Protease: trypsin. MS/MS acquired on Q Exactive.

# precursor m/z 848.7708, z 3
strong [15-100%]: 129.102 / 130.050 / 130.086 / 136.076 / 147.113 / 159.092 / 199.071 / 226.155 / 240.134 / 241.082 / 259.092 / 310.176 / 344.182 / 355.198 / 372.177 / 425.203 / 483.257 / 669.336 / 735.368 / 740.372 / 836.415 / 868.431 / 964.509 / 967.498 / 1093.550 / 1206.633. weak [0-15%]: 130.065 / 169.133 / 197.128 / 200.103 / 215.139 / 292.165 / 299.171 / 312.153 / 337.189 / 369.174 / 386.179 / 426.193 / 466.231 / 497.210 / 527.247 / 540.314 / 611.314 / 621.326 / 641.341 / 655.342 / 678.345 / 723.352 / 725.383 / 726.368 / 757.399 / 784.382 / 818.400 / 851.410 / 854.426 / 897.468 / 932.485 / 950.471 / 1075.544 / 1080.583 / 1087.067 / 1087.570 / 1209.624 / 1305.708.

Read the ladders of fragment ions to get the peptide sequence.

Precursor (3+) at m/z 848.7708: neutral mass 2543.291 Da.

y ions read from the C-terminal end; the starting point is water plus a proton (19.018):
y1 147.113: +128.095 = K
y2 310.176: +163.063 = Y
y3 425.203: +115.027 = D
y5 621.326: +196.123 = a gap (could be P + V, in either order)
y6 678.345: +57.019 = G
y7 735.368: +57.023 = G
y8 836.415: +101.047 = T
y9 964.509: +128.094 = K
y10 1093.550: +129.041 = E
y11 1206.633: +113.083 = L/I
y12 1305.708: +99.075 = V
Gap from the last y ion to MH+: 1238.59 = a gap, not read here

The b series is read from the N-terminus and starts from a proton (1.007):
b1 130.050: +129.043 = possibly E
b2 259.092: +129.042 = E
b3 372.177: +113.085 = L/I
b? 726.368: +354.191 = a gap, not read here
b? 854.426: +128.058 = Q

b 854.426 plus y 1305.708 differs from the neutral mass plus two protons by 385.17 = a gap, not read here

Result: <129.043>EL<354.191>Q<385.17>VLEKTGG<196.123>DYK, incomplete where a mass is shown. Any L could be I.

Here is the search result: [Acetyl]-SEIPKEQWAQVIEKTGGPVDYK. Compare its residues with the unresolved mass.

129.043: [Acetyl]-S, 129.043 by calculation
354.191: PKE, 354.190 by calculation
385.17: WAQ, 385.175 by calculation
196.123: PV, 196.121 by calculation
The peptide's calculated mass is 2543.291 Da.

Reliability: secure, 99%
What each peak is:
ion	m/z
b2-H2O	241.082
y2	310.176
y1-H2O	129.102
y8	836.415
b2	259.092
internal-PK	226.155
internal-PKEQWA	740.372
b1	130.050
y7	735.368
immonium W	159.092
y1	147.113
internal-PKEQW	669.336
y9	964.509
y11	1206.633
y10	1093.550
immonium Y	136.076
internal-PKEQ	483.257
y3	425.203
a3	344.182
b3	372.177
y1-NH3	130.086
internal-PKE	355.198
b7	854.426
y6	678.345
y5	621.326
y19²⁺ iso1	1087.570
internal-PVD	312.153
y12	1305.708
internal-AQ	200.103
y2-H2O	292.165
y19²⁺	1087.067
internal-GPVD	369.174
y8-H2O	818.400
internal-AQV	299.171
internal-PV-CO	169.133
b6	726.368
internal-PKE-H2O	337.189
y10-H2O	1075.544
internal-PV	197.128